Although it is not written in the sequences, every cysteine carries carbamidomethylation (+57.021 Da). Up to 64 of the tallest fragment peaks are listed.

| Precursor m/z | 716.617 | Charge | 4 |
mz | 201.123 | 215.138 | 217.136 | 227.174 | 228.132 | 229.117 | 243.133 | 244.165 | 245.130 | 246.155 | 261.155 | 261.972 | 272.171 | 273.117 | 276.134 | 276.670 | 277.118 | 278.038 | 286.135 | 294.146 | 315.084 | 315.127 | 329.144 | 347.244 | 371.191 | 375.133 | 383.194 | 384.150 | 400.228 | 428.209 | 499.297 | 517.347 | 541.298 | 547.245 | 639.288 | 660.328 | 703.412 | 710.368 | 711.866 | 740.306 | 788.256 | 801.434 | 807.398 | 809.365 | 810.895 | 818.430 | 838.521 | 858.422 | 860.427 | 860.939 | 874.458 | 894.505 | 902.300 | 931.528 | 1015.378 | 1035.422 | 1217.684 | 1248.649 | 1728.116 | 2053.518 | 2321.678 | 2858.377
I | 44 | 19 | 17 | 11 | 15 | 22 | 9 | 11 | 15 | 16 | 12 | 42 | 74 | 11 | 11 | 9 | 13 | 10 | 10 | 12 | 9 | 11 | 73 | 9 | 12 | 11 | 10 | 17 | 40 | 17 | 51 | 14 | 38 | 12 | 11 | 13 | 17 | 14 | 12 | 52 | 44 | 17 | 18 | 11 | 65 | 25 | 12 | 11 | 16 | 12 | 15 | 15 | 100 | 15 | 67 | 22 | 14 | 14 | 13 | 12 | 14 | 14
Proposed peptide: VNDVILGGTFQVGEWDTTLDADITKR
Match probability: 0.90
Runners-up: none
Modified residues: none
Intensity explained: 23%
Bond coverage: 10 of 25
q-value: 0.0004
Observed mass: 2862.439 Da
Order not shown by the fragments: V1-D3, L6-Q11, G13-W15, D16-T18, A21-D22, I23-R26
Ions assigned: 517.347 [y4]; 703.412 [y6]; 818.430 [y7]; 931.528 [y8]; 1248.649 [y11]; 810.895 [y14^2+]; 860.427 [y15^2+]; 329.144 [b3]; 428.209 [b4]; 541.298 [b5]; 228.132 [int LGG]

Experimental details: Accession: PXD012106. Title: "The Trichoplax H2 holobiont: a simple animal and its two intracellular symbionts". The sample was obtained from Trichoplax sp. H2. The sample: material: whole animals. The protease used was trypsin. These are HCD spectra acquired on Q Exactive.